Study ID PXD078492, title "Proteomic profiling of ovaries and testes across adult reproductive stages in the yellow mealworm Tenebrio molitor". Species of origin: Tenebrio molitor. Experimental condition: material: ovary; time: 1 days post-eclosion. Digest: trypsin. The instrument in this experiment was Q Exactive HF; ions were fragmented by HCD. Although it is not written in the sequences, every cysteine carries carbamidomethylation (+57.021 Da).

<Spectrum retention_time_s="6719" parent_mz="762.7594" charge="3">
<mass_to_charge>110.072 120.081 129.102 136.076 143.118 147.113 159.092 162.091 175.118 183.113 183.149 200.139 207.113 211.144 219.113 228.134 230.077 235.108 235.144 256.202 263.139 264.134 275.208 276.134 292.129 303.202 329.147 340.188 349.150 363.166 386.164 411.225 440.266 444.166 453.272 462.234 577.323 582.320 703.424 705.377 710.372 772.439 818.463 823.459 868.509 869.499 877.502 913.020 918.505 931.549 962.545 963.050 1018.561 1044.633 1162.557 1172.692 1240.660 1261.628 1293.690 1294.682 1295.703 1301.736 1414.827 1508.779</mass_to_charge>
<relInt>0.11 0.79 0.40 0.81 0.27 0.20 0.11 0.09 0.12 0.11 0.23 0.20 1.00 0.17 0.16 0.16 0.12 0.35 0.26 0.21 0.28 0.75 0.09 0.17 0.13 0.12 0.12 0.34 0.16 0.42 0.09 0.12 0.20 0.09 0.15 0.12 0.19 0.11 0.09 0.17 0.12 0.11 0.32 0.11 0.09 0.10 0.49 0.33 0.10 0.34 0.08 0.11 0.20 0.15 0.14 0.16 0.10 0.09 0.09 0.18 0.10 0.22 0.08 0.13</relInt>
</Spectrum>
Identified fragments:
207.113 a2
120.081 imm. F
877.502 y15^2
363.166 b3
129.102 y1-H2O
235.108 b2
340.188 int. PLE
931.549 y8
913.020 y16^2
818.463 y7
183.149 int. PL-CO
1301.736 y11
440.266 y4
147.113 y1
200.139 int. QV-CO
577.323 y5
276.134 int. FQ
211.144 int. PL
705.377 y6
1172.692 y10
228.134 int. QV
1044.633 y9
453.272 int. PLEI
710.372 int. PLEIEQ
462.234 b4
303.202 y3
411.225 int. APLE
110.072 imm. H
963.050 y17^2 iso1
772.439 y13^2
1414.827 y12
962.545 y17^2
First choice: SFQVAPLEIEQILLQHHGVK, probability 0.99
Elemental formula: C105H168N28O29; Calculated mass: 2285.2532 Da; Mass error: +1.4 ppm; Explained intensity: 59%; Bonds covered: 16 of 19; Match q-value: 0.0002